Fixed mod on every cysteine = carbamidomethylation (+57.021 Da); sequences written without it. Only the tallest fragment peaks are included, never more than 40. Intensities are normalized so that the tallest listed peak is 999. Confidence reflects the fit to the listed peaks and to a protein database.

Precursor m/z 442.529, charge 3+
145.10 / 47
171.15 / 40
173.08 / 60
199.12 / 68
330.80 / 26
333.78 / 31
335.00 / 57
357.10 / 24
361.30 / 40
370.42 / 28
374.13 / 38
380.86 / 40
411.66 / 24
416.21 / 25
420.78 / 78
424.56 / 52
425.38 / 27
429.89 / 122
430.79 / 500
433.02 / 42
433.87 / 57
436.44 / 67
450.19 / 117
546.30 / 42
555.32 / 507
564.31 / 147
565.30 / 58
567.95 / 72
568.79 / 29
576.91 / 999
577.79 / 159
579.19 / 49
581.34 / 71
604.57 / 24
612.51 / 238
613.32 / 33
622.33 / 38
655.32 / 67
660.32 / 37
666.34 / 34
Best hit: VVSPYNSEDCR, 99%
Modified residues: only the fixed ones
Formula: C54H84N16O21S
Share of listed intensity explained: 29%
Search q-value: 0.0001
Residues the ladder does not order: S3-Y5, D9-R11
Annotated peaks: 450.19: y3, 579.19: y4, 666.34: y5, 333.78: y5++, 564.31: y9++, 199.12: b2, 546.30: b5, 660.32: b6, 374.13: b7++, 555.32: y9-H2O++, 429.89: b8-H2O++, 171.15: a2

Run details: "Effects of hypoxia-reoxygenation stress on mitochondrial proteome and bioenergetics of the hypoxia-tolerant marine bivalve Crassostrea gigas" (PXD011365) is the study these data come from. Material from Magallana gigas was analysed. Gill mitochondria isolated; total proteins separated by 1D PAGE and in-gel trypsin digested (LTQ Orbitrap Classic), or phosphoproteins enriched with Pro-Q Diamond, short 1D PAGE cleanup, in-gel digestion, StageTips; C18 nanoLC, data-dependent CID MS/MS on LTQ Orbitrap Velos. Recorded for this sample: material: gill mitochondria; extract: phosphoprotein-enriched mitochondrial proteins. Peptides were generated by digestion with trypsin. Fragmentation was done with CID. MS2 resolution: low (0.5 m/z tolerance).